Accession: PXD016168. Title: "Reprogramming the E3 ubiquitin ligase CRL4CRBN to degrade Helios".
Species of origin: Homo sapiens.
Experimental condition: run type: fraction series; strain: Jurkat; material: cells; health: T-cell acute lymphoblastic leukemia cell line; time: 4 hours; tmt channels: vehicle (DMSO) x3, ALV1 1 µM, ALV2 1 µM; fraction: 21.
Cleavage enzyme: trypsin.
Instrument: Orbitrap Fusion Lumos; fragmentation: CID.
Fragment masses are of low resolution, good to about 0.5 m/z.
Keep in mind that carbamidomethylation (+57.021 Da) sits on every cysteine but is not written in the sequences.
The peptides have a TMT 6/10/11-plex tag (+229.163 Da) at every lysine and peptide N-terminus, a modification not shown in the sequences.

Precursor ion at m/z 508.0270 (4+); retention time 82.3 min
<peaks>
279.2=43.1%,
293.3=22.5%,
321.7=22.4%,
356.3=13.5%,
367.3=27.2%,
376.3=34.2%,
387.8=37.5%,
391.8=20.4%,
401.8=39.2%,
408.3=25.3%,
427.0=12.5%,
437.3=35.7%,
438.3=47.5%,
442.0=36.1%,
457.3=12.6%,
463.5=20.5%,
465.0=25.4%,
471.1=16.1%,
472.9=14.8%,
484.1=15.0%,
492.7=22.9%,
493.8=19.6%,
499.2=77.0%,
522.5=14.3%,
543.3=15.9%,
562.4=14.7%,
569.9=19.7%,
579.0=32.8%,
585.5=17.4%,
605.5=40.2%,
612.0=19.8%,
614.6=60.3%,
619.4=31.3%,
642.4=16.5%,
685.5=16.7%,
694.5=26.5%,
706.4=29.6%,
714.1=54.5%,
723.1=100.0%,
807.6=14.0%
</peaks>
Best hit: HAFGCALVHTSGWK
Estimated confidence: secure, 99%
Calculated monoisotopic mass: 2028.0769 Da
Mass error: +1.0 ppm
Cleavages seen: 13 of 13
Species: Homo sapiens
Stretches of unproven order: none
Fragment matches: 723.1: y11++, 614.6: y9++, 438.3: b2, 401.8: b5++, 442.0: b10+++, 437.3: b6++, 376.3: y1, 579.0: y8++, 619.4: y3, 706.4: y4, 367.3: b1, 694.5: y10++, 293.3: b3++, 321.7: b4++, 612.0: b9++, 585.5: b3, 685.5: y10-H2O++, 642.4: b4, 543.3: b8++, 472.9: y6++, 562.4: y2, 522.5: y7++, 807.6: y5